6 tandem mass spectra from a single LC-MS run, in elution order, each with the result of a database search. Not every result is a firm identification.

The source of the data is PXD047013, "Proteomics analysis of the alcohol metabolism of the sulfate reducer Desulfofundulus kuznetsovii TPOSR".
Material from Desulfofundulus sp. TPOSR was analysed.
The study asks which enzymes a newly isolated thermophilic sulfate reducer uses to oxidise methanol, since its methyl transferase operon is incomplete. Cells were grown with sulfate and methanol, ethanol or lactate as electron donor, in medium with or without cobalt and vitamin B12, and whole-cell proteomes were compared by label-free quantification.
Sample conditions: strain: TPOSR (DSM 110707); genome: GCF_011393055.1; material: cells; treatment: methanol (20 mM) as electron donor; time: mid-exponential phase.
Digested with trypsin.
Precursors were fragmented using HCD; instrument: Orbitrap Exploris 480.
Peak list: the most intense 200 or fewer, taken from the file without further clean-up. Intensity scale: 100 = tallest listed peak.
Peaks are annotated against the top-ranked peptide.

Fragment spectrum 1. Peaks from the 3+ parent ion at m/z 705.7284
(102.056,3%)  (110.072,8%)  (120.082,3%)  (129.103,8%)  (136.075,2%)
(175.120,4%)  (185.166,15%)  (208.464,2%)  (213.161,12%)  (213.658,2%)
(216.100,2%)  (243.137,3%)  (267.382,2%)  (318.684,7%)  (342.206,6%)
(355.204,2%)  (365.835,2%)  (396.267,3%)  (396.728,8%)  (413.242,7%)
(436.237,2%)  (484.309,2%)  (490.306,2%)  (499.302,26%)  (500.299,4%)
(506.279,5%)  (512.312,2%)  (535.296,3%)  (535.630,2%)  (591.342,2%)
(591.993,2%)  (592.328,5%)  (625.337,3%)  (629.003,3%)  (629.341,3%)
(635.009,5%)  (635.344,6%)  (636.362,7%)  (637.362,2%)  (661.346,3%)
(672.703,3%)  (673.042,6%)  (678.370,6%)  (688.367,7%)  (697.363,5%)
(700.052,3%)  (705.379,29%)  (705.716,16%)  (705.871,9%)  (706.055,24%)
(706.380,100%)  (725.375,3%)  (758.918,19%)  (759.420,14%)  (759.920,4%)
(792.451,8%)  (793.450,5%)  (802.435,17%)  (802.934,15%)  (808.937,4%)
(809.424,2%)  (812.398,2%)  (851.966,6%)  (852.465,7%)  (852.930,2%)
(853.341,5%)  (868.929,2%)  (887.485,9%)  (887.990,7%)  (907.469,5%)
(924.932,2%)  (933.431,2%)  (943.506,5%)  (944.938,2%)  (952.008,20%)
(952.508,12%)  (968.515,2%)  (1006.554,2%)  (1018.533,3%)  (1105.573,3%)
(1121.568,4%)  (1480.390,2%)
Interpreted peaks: imm. E 102.056, imm. H 110.072, y1+ 175.120, a2+ 185.166, b2+ 213.161, int LE 243.137, y5++ 318.684, b3+ 342.206, y7++ 396.728, b4+ 413.242, y4+ 499.302, b5+ 512.312, y16+++ 591.993, y16+++ isotope 592.328, y11++ 625.337, y17+++ 635.009, y17+++ isotope 635.344, y5+ 636.362, y5+ isotope 637.362, y18+++ 672.703, y18+++ isotope 673.042, parent-NH3+++ 700.052, y13++ 758.918, y13++ isotope 759.420, y13++ 2nd isotope 759.920, y7+ 792.451, y7+ isotope 793.450, y14++ 802.435, y14++ isotope 802.934, b15++ 808.937, y15++ 851.966, y15++ isotope 852.465, y16++ 887.485, y16++ isotope 887.990, y8+ 907.469, y17-NH3++ 943.506, y17++ 952.008, y17++ isotope 952.508, y9+ 1006.554, y10+ 1121.568
Best hit: VLEAVSPK[+42.0106]KDVDGVHPINR
How sure: fairly high, 95%
Modified residues: acetylation on K8
Formula: C93H155N27O29
Calculated mass: 2114.1484 Da
Error: +7.1 ppm

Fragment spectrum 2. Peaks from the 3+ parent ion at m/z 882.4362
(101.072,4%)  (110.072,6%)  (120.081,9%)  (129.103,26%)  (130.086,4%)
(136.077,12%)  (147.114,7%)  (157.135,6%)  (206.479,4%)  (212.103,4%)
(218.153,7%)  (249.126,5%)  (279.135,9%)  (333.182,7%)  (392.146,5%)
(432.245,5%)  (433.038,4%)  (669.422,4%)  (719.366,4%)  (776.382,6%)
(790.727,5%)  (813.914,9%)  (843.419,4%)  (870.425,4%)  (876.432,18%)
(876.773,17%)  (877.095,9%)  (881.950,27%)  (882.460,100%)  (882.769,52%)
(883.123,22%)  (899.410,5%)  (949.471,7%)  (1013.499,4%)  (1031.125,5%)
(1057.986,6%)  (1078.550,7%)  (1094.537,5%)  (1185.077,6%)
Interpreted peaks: imm. Q 101.072, imm. F 120.081, y1-H2O+ 129.103, y1-NH3+ 130.086, imm. Y 136.077, y1+ 147.114, y2+ 218.153, a2+ 249.126, y3+ 333.182, b3+ 392.146, y4+ 432.245, parent-H2O+++ 876.432, parent-H2O+++ isotope 876.773, b15++ 899.410, y17++ 949.471, y18++ 1013.499, b18++ 1057.986, y21++ 1185.077
Best hit: EFDVEKDGIRYQDSDFAVVVDAK
How sure: fairly high, 90%
Modified residues: none
Formula: C117H177N29O41
Calculated mass: 2644.2657 Da
Error: +8.0 ppm

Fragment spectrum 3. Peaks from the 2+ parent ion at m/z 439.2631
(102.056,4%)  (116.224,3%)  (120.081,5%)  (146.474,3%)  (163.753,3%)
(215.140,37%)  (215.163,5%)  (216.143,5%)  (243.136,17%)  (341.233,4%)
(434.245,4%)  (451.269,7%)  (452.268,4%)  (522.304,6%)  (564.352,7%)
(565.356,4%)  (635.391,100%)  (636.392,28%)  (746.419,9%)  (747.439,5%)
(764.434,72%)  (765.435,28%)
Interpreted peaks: a1+ 102.056, a2+ 215.140, a2+ isotope 216.143, b2+ 243.136, y3-NH3+ 434.245, y3+ 451.269, y4+ 522.304, y5+ 635.391, y5+ isotope 636.392
Best hit: EIIAYLR
How sure: very low, 25%
Lower-ranked matches: IEIAYLR - very low, 25%
The peaks leave doubt about the order of one residue pair.

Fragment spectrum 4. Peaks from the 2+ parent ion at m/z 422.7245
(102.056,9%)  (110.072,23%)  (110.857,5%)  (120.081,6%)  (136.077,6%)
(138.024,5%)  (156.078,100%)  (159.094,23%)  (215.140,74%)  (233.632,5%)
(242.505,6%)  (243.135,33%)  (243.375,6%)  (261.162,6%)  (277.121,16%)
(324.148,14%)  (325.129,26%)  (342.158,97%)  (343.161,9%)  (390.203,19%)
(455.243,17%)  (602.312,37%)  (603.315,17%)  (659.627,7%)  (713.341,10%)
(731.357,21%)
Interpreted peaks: no ion series assigned
Best hit: no peptide assigned

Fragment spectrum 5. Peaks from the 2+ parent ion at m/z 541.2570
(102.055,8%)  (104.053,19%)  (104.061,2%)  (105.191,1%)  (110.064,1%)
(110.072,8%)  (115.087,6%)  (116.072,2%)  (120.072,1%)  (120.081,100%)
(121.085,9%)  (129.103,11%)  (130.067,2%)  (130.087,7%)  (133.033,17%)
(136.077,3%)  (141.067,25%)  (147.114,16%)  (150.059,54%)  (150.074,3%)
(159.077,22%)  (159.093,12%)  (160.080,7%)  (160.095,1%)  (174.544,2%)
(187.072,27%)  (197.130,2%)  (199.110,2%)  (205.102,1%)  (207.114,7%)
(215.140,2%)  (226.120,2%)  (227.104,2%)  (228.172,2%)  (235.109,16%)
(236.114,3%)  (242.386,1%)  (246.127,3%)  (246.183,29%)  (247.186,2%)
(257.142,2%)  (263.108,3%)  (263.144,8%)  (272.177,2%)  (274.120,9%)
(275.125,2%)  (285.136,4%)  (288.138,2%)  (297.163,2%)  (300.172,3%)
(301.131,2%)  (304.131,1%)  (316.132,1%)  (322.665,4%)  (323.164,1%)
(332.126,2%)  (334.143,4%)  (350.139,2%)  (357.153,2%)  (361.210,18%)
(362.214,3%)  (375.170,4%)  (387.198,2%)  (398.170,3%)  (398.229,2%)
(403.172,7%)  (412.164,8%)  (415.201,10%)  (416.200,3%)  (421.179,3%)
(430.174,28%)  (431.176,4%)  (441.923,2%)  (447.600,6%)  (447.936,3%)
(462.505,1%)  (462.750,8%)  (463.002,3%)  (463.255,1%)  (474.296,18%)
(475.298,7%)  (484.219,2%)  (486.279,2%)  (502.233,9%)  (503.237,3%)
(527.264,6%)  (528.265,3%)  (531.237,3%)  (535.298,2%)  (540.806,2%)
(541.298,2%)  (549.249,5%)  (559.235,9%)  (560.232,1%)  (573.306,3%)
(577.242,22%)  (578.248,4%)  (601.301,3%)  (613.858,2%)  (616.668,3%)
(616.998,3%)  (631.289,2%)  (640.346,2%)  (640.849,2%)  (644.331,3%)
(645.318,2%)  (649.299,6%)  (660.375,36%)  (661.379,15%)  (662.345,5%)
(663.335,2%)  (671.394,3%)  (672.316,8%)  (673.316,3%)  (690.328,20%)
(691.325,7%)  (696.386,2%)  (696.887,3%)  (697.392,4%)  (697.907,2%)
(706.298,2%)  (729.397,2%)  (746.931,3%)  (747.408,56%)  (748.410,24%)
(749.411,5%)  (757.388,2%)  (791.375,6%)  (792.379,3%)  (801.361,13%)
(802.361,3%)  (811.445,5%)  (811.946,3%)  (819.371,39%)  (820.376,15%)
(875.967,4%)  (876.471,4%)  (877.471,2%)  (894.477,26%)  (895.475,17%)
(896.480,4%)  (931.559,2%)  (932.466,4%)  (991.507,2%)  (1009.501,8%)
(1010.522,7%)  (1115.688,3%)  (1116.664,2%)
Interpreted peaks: no ion series assigned
Best hit: no reliable match
Some peaks fit a peptide that may have been co-isolated: ADFSWLDVK (2+), giving y1+ 147.114, b2+ 187.072, y2+ 246.183, b3+ 334.143, y3+ 361.210, y4+ 474.296, y5+ 660.375, y6+ 747.408, y7+ 894.477, y8+ 1009.501

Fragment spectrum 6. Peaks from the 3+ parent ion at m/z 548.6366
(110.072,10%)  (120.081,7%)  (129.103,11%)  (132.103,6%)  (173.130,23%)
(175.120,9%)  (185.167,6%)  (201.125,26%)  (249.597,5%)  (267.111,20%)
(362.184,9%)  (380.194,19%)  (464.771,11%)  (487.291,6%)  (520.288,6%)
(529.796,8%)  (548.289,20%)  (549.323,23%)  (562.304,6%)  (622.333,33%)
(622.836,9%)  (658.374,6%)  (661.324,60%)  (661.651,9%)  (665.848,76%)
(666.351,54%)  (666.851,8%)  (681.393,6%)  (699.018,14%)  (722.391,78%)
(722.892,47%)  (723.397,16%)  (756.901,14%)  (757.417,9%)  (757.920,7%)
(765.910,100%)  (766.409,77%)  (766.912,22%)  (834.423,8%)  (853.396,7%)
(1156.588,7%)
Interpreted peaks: a2+ 173.130, y1+ 175.120, b2+ 201.125, y8++ 464.771, y9-H2O++ 520.288, y10++ 622.333, y10++ isotope 622.836, y11++ 665.848, y11++ isotope 666.351, y11++ 2nd isotope 666.851, y12++ 722.391, y12++ isotope 722.892, y12++ 2nd isotope 723.397, y13-H2O++ 756.901, y13++ 765.910, y13++ isotope 766.409, y13++ 2nd isotope 766.912
Best hit: LSLSWEAVRDALQR
How sure: high, 99%
Modified residues: none
Formula: C72H118N22O22
Calculated mass: 1642.8791 Da
Error: +5.4 ppm